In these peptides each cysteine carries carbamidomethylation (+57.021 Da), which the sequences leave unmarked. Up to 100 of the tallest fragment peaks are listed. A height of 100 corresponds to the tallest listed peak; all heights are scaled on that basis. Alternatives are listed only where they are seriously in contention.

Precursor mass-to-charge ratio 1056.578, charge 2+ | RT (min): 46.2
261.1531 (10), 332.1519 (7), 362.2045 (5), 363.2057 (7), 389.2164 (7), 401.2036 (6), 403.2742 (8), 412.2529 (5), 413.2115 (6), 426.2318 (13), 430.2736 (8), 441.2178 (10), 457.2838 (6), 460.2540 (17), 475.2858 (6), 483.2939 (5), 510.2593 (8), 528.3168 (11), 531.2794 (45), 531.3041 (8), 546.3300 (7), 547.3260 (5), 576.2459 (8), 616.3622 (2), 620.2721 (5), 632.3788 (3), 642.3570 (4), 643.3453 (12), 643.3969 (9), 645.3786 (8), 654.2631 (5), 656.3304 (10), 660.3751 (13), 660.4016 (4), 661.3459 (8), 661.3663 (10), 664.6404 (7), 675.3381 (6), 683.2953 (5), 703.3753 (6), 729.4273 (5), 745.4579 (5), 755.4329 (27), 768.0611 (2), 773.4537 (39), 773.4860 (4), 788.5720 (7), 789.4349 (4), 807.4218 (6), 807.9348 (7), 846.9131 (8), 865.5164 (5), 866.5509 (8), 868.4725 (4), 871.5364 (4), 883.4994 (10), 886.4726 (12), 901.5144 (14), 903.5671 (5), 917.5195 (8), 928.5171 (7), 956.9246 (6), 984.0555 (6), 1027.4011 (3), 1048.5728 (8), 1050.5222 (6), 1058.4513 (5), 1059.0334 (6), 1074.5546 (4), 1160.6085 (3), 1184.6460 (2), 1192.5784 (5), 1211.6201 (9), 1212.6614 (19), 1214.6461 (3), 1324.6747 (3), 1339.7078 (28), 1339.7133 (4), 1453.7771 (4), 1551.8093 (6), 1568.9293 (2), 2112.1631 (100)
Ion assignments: 389.2164 y4+; 460.2540 y5+ +A; 531.2794 y6+ +A; 928.5171 y11+; 1211.6201 y14+ +PAD; 1339.7078 y15+ +Q; 362.2045 b3+ +FIT; 475.2858 b4+ +I; 546.3300 b5+ +A; 660.3751 b6+ +N; 773.4537 b7+ +I; 901.5144 b8+ +Q; 1184.6460 b11+ +PAD; 661.3459 y15-H2O++; 457.2838 b4-H2O+; 528.3168 b5-H2O+; 642.3570 b6-H2O+; 643.3453 b6-NH3+; 755.4329 b7-H2O+; 883.4994 b8-H2O+; 632.3788 a6+; 745.4579 a7+; 412.2529 internal IANI
Likeliest peptide: FITIANIQPADGGAVIAAGNAK [strong]
Molecular formula: C94H154N26O29; Intensity explained: 38%; Bonds covered: 10 of 21; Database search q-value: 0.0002; Protein's organism: Caulobacter vibrioides; Cleavage: one end was not made by the enzyme; Residues the ladder does not order: F1-T3, P9-D11, G12-I16, G19-K22

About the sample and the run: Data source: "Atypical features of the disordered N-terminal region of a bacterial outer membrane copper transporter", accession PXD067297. Taxon: Caulobacter vibrioides NA1000. Experimental condition: strain: NA1000; medium: PYE. Digestion enzyme: trypsin. What were the spectra measured on? timsTOF Pro.